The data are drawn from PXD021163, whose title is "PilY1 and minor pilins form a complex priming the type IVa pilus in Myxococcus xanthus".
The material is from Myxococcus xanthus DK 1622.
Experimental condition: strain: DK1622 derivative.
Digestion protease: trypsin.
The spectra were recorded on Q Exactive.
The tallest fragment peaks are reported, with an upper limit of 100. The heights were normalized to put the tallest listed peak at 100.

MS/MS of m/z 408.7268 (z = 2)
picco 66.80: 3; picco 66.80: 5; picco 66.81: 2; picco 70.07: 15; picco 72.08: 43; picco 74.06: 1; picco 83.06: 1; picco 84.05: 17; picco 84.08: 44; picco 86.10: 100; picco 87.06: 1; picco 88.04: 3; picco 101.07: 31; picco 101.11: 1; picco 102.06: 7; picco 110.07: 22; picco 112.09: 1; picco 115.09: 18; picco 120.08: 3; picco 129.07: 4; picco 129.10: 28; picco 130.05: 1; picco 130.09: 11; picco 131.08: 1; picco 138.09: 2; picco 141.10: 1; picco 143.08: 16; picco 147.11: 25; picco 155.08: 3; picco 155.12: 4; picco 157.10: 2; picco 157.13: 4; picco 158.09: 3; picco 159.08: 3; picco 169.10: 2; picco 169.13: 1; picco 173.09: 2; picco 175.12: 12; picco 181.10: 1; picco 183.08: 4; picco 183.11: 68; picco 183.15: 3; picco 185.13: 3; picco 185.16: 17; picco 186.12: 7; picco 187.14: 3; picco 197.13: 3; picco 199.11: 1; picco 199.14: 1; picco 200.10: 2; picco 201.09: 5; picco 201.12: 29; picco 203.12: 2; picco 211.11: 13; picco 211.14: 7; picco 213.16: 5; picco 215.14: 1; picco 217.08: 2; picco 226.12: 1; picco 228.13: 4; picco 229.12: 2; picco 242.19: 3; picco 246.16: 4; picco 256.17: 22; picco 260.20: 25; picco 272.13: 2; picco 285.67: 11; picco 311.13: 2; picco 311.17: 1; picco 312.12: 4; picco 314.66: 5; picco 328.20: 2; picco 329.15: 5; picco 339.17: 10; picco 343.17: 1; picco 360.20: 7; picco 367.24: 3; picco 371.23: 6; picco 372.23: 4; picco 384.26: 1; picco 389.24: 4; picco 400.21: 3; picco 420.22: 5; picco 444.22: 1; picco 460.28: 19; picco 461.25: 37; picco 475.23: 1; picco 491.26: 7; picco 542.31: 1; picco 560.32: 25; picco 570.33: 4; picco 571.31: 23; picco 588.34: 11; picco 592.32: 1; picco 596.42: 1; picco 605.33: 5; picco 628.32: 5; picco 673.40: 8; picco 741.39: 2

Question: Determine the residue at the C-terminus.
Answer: Lysine, symbol K.

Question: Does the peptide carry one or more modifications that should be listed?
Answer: None.

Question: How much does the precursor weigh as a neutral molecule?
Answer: The m/z less the proton mass (1.00728), all multiplied by 2, is 815.439 Da.

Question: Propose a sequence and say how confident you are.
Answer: EVQAELK
Posterior probability: 98%
Other contenders: -

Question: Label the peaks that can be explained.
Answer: 86.10 is immonium L/I | 84.08 is immonium K-NH3 | 72.08 is immonium V | 101.07 is immonium Q | 201.12 is a2 | 129.10 is y1-H2O | 260.20 is y2 | 147.11 is y1 | 571.31 is y5-NH3 | 460.28 is y4 | 84.05 is immonium E-H2O | 211.11 is b2-H2O | 285.67 is y5-H2O^2 | 130.09 is y1-NH3 | 588.34 is y5 | 339.17 is b3-H2O | 102.06 is a1 | 371.23 is y3-H2O | 329.15 is int(QAE) | 389.24 is y3 | 570.33 is y5-H2O | 400.21 is p-NH3^2 | 242.19 is y2-H2O | 311.13 is int(QAE-H2O) | 229.12 is b2 | 101.11 is immonium K

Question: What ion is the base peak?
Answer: The m/z 86.10 peak is immonium L/I, meaning the immonium ion of leucine or isoleucine.

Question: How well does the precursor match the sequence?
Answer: The m/z should be 408.7267 in theory, so the error is +0.2 ppm.

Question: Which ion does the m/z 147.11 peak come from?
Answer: The identity of the m/z 147.11 peak is y1: the last residue (K), charge 1+.